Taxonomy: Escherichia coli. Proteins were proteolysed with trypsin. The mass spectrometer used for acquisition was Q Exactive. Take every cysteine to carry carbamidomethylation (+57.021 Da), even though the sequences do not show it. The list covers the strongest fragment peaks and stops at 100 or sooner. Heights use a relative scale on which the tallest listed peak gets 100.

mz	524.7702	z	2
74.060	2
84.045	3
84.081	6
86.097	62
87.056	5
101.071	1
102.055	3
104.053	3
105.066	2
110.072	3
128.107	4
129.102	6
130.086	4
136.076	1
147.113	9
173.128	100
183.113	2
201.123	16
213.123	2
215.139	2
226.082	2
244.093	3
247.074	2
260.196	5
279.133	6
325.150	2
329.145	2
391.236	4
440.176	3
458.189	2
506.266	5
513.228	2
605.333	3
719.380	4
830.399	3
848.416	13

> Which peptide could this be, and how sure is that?
SIENVDMLK (prob. 0.99)

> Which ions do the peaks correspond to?
173.128  a2
86.097  imm. L/I
201.123  b2
848.416  y7
147.113  y1
84.081  imm. K-NH3
129.102  y1-H2O
87.056  imm. N
506.266  y4
260.196  y2
391.236  y3
719.380  y6
130.086  y1-NH3
84.045  imm. E-H2O
102.055  imm. E
605.333  y5
104.053  imm. M
244.093  int EN
830.399  y7-H2O
329.145  int NVD
226.082  int EN-H2O
247.074  int DM
458.189  int ENVD
183.113  b2-H2O

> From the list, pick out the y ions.
y1, y2, y3, y4, y5, y6 and y7.

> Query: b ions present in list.
b2.

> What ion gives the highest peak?
The signal at m/z 173.128 is annotated a2: the first 2 residues (SI), charge 1+, minus CO.